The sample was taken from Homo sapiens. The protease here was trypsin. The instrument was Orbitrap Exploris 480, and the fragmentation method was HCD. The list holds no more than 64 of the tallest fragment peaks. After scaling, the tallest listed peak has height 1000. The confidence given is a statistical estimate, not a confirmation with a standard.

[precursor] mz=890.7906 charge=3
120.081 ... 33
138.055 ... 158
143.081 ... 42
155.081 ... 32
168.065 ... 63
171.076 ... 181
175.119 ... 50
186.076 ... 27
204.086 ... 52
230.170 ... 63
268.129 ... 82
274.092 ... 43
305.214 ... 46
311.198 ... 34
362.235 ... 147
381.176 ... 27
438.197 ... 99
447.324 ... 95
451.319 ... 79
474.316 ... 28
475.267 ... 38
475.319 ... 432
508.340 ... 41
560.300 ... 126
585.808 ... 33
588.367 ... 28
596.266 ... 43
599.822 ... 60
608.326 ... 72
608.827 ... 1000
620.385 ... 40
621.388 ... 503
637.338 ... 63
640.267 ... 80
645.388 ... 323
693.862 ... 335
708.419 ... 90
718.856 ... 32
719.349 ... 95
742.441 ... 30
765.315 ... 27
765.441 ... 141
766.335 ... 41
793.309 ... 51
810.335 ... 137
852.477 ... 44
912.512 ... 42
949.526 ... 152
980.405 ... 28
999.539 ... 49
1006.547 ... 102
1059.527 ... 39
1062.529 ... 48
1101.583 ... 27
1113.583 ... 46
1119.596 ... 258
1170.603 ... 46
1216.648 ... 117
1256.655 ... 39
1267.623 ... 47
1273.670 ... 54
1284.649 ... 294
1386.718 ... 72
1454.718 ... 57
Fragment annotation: 451.32 = y1; 508.34 = y2; 621.39 = y3; 311.20 = y3++; 708.42 = y4; 765.44 = y5; 852.48 = y6; 949.53 = y7; 475.27 = y7++; 1006.55 = y8; 1119.60 = y9; 560.30 = y9++; 1216.65 = y10; 608.83 = y10++; 1273.67 = y11; 637.34 = y11++; 1386.72 = y12; 693.86 = y12++; 362.24 = b1; 475.32 = b2; 588.37 = b3; 645.39 = b4; 742.44 = b5; 912.51 = b7; 999.54 = b8; 1113.58 = b9; 1170.60 = b10; 1284.65 = b11; 1454.72 = b13; 1101.58 = y9-H2O; 599.82 = y10-H2O++; 1267.62 = b11-NH3; 447.32 = a2; 1256.66 = a11; 143.08 = internal P[Oxidation]G-CO; 155.08 = internal GP; 171.08 = internal P[Oxidation]G; 268.13 = internal P[Oxidation]GP; 381.18 = internal P[Oxidation]GPP[Oxidation]; 438.20 = internal P[Oxidation]GPP[Oxidation]G; 305.21 = tag ion
Candidate: [TMTpro]-GLP[Oxidation]GPP[Oxidation]GSNGNP[Oxidation]GPP[Oxidation]GPSGSP[Oxidation]GK[TMTpro]
Conf.: 75%
Alternative assignments: another sequence or form (25%)
Precursor neutral mass: 2669.350 Da